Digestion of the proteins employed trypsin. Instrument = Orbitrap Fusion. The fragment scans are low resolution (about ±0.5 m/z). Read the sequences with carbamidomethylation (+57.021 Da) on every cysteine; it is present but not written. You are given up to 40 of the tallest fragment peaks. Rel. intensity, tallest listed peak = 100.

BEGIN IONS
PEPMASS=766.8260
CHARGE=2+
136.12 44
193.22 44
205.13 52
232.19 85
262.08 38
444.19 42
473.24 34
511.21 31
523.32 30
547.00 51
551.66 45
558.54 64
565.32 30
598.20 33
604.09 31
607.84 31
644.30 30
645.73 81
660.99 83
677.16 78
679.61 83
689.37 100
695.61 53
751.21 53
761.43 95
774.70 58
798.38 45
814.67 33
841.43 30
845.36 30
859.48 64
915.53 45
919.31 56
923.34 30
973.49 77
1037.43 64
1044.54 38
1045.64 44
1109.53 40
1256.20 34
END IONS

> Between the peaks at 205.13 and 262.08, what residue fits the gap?
Measured gap 56.95 versus residue mass 57.02: a match to glycine (G).

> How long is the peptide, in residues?
Peptide length = 15 residues.

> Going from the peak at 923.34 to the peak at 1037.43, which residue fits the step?
That is a gap of 114.09, so it matches asparagine (N) (residue mass 114.04).

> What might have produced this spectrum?
GFGYANSM(ox)GTSPDGR (0.99)

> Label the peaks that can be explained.
136.12 Imm-Y | 205.13 b2 | 232.19 y2 | 262.08 b3 | 444.19 y4 | 689.37 y7 | 923.34 y9 | 1037.43 y10

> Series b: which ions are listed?
b2 and b3.

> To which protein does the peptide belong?
SMP-30/Gluconolaconase/LRE-like region (Tery_1771, Q114P3), residues 583 to 597.